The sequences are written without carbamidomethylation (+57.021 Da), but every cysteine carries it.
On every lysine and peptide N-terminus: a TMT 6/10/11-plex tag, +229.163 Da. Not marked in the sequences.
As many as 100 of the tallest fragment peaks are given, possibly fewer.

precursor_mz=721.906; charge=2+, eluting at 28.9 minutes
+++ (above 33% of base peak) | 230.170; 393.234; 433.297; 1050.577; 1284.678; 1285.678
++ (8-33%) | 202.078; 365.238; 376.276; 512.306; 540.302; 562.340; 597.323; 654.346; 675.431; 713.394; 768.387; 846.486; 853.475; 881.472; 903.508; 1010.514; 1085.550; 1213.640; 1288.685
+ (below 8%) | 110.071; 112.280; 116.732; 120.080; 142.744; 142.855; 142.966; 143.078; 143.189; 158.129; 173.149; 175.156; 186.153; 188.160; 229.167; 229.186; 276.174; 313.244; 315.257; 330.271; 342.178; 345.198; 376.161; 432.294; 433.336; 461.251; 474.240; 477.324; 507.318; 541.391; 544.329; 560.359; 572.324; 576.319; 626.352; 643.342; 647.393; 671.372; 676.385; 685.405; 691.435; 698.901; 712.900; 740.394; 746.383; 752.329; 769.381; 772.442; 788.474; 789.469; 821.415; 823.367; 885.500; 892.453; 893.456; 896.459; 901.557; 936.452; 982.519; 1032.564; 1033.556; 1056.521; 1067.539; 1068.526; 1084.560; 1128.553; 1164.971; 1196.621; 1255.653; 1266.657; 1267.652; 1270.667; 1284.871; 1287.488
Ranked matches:
1) YFGGNIEGK, 99%
Modifications: only the fixed ones; Chemical formula: C61[13C]8H105N13[15N]2O18; Monoisotopic mass: 1441.7971 Da; Share of listed intensity explained: 64%; Bond coverage: 8 of 8; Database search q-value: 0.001; Neutral mass: 1441.797 Da
Annotation: imm F at 120.080, tag ion at 230.170, GGNI internal at 342.178, a1 at 365.238, FGGN internal at 376.161, y1 at 376.276, b1 at 393.234, y2 at 433.297, a2 at 512.306, b2 at 540.302, y3-H2O at 544.329, y3 at 562.340, b3 at 597.323, a4 at 626.352, b4 at 654.346, y4 at 675.431, p-H2O++ at 712.900, p-NH3++ at 713.394, a5 at 740.394, b5 at 768.387, y5-NH3 at 772.442, y5 at 789.469, y6 at 846.486, a6 at 853.475, b6 at 881.472, y7-H2O at 885.500, y7 at 903.508, a7 at 982.519, b7 at 1010.514, y8-H2O at 1032.564, y8-NH3 at 1033.556, y8 at 1050.577, b8 at 1067.539

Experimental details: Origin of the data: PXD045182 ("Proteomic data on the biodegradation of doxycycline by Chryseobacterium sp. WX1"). Source species: Chryseobacterium sp. P567. The sample: strain: WX1; material: cells; time: 24 h; medium: doxycycline degradation medium. Enzymatic digestion was performed using trypsin. Instrument: Orbitrap Exploris 480, HCD.